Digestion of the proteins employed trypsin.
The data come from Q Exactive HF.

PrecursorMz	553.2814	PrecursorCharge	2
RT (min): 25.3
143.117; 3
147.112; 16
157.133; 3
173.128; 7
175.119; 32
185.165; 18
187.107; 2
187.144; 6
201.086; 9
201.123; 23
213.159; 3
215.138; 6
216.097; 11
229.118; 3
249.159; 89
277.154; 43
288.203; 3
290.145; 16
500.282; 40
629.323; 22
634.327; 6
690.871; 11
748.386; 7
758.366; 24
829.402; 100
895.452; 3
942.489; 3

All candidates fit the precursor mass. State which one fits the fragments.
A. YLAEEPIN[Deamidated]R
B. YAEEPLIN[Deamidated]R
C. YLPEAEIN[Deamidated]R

YLAEEPIN[Deamidated]R (A). b and y ions matched to peaks: 8 for A, 3 for B and 5 for C.

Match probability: 99%
Assignments:
175.119 y1
201.086 internal-AE
201.123 internal-IN[Deamidated]-CO
229.118 internal-IN[Deamidated]
249.159 a2
277.154 b2
290.145 y2
500.282 y4
629.323 y5
758.366 y6
829.402 y7
942.489 y8